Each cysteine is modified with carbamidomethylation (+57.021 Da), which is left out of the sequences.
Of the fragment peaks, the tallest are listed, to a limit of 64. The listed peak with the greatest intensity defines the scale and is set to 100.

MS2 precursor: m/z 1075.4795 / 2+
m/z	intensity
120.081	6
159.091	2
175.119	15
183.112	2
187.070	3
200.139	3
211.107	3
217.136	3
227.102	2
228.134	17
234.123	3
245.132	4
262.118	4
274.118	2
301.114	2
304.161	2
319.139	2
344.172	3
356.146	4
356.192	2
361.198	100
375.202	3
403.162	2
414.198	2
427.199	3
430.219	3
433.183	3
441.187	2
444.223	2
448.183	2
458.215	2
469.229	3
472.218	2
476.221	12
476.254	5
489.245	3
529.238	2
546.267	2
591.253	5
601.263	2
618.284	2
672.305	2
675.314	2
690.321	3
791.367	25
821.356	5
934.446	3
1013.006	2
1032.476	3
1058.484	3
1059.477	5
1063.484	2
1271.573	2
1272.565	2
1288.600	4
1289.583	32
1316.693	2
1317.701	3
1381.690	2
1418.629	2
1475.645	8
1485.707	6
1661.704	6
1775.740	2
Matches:
* LNFNGEGEPEELMVDN[Deamidated]WR - very high
Chemical formula: C93H136N24O33S; Theoretical neutral mass: 2148.9422 Da
Peak annotations: 120.08: imm. F | 159.09: imm. W | 175.12: y1 | 187.07: internal GE | 200.14: a2 | 211.11: b2-NH3 | 217.14: internal LM-CO | 227.10: internal EP | 228.13: b2 | 234.12: internal NF-CO | 245.13: internal LM | 262.12: internal NF | 301.11: internal NGE | 319.14: internal FNG | 344.17: y2-NH3 | 356.15: internal EPE | 361.20: y2 | 375.20: b3 | 433.18: internal NFNG | 448.18: internal FNGE | 458.22: y3-H2O | 469.23: internal PEEL | 472.22: b4-NH3 | 476.22: y3 | 489.25: b4 | 529.24: b5-NH3 | 546.27: b5 | 591.25: y4 | 672.31: y5-H2O | 675.31: b6 | 690.32: y5 | 821.36: y6 | 934.45: y7 | 1063.48: y8 | 1271.57: y10-H2O | 1272.57: y10-NH3 | 1289.58: y10 | 1418.63: y11 | 1475.65: y12 | 1661.70: y14 | 1775.74: y15

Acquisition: Origin (species): Homo sapiens. Sample details: clinical group: histologically normal; time: adult; material: retina; extract: basic reversed-phase peptide fractionation; method: basic reversed-phase fractionation, LTQ Orbitrap Elite; fraction: 04. The digesting enzyme was trypsin. Tandem mass spectra were obtained by HCD.